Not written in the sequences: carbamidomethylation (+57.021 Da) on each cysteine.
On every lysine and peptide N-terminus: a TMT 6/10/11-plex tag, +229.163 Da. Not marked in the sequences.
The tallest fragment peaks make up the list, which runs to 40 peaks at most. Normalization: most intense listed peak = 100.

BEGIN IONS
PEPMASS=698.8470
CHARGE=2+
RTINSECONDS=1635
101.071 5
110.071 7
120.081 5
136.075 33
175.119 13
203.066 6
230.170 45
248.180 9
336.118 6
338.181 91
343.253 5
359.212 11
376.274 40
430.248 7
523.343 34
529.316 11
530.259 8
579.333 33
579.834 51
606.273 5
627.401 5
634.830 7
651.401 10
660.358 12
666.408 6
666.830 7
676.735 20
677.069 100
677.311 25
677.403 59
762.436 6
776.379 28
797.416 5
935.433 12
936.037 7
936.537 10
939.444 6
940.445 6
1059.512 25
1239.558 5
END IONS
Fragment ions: [(175.119, "y1"), (338.181, "y2"), (359.212, "b1"), (430.248, "b2"), (529.316, "b3"), (660.358, "b4"), (797.416, "b5"), (1059.512, "b7"), (530.259, "b7²⁺"), (110.071, "H immonium"), (120.081, "F immonium"), (136.075, "Y immonium"), (230.170, "tag ion")]
Top candidate: EAVMHFDYR [secure]
Theoretical neutral mass: 1395.6808 Da
Intensity explained: 35%
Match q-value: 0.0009
Measured neutral mass: 1395.679 Da
Stretches of unproven order: F6-D7
Further peaks fit a co-eluting peptide: DCTAVYGDSDQQFK/3 at m/z 698.01, with y1 376.274, y2 523.343, b3 606.273, y3 651.401, b4 677.311, b5 776.379, b6 939.444

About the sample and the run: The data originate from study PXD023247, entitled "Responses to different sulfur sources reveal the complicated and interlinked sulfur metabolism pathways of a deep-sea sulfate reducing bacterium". The specimen is from Oceanidesulfovibrio marinus. Recorded for this sample: run type: fraction series; strain: CS1; material: cells. The protein sample was treated with trypsin for digestion. Fragment spectra were generated by HCD and measured on Q Exactive Plus.